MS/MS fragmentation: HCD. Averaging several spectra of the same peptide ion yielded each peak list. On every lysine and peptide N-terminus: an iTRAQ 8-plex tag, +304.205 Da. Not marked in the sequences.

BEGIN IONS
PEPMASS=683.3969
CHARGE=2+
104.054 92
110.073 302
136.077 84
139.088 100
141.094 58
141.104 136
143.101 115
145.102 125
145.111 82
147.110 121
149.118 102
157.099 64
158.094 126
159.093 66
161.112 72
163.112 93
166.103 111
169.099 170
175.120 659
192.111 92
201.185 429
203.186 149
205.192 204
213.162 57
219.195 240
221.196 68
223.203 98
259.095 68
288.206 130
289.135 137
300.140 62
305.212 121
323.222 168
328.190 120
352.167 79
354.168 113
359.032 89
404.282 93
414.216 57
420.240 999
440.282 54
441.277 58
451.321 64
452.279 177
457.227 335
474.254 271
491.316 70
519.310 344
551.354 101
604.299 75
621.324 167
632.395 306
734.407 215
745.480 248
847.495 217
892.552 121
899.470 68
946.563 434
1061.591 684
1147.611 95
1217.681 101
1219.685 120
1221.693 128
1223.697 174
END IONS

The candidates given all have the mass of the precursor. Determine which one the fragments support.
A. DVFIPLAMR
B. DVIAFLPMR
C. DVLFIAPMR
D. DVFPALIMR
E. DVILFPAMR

E
Looking at matched b and y ions, we get 5 for A, 7 for B, 9 for C, 5 for D and 11 for E.

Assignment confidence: 99%
Labelled peaks:
ion	m/z
immonium M	104.054
PA-CO internal	141.104
y1-NH3	158.094
PA internal	169.099
y1	175.120
VI internal	213.162
y2-NH3	289.135
PAM internal	300.140
intact tag	305.212
b1	420.240
y4-NH3	457.227
y4	474.254
a2	491.316
b2	519.310
y5-NH3	604.299
y5	621.324
b3	632.395
y6	734.407
b4	745.480
y7	847.495
b5	892.552
y8	946.563